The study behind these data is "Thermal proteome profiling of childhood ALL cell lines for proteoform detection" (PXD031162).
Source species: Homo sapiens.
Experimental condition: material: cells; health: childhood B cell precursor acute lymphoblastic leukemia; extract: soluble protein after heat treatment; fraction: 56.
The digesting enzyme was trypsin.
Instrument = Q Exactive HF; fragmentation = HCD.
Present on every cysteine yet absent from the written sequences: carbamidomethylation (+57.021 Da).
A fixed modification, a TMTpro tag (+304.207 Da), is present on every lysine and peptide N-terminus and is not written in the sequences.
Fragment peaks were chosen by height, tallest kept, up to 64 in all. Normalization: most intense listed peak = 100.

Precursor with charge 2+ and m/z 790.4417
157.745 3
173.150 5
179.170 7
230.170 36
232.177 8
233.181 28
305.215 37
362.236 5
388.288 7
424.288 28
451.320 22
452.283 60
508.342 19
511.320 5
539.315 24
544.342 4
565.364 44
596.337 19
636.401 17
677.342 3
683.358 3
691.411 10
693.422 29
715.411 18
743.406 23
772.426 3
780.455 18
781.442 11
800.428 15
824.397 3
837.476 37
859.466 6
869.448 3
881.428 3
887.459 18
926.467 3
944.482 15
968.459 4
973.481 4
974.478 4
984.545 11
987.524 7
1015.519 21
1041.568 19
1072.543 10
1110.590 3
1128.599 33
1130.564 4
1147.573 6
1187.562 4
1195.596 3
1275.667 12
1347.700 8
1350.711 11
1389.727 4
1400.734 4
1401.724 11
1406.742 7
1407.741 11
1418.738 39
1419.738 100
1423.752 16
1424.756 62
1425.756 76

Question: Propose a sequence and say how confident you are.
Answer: FSGFGSGAGGK
Conf.: 99%
Lower-ranked matches: none close

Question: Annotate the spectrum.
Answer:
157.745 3 unknown
173.150 5 unknown
179.170 7 unknown
230.170 36 unknown
232.177 8 unknown
233.181 28 unknown
305.215 37 whole tag
362.236 5 unknown
388.288 7 unknown
424.288 28 a1+
451.320 22 y1+
452.283 60 b1+
508.342 19 y2+
511.320 5 a2+
539.315 24 b2+
544.342 4 unknown
565.364 44 y3+
596.337 19 b3+
636.401 17 y4+
677.342 3 unknown
683.358 3 unknown
691.411 10 unknown
693.422 29 y5+
715.411 18 a4+
743.406 23 b4+
772.426 3 unknown
780.455 18 y6+
781.442 11 precursor-H2O++
800.428 15 b5+
824.397 3 unknown
837.476 37 y7+
859.466 6 a6+
869.448 3 b6-H2O+
881.428 3 unknown
887.459 18 b6+
926.467 3 b7-H2O+
944.482 15 b7+
968.459 4 unknown
973.481 4 unknown
974.478 4 unknown
984.545 11 y8+
987.524 7 a8+
1015.519 21 b8+
1041.568 19 y9+
1072.543 10 b9+
1110.590 3 y10-H2O+
1128.599 33 y10+
1130.564 4 unknown
1147.573 6 unknown
1187.562 4 unknown
1195.596 3 unknown
1275.667 12 unknown
1347.700 8 unknown
1350.711 11 unknown
1389.727 4 unknown
1400.734 4 unknown
1401.724 11 unknown
1406.742 7 unknown
1407.741 11 unknown
1418.738 39 unknown
1419.738 100 unknown
1423.752 16 unknown
1424.756 62 unknown
1425.756 76 unknown

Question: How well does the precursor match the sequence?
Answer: Error +2.3 ppm vs. calculated m/z 790.4398.

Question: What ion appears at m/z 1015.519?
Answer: It is b8+ at m/z 1015.519: the first 8 residues (FSGFGSGA), charge 1+.

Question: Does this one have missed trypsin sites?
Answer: Zero.

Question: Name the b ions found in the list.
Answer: b1, b2, b3, b4, b5, b6, b7, b8 and b9.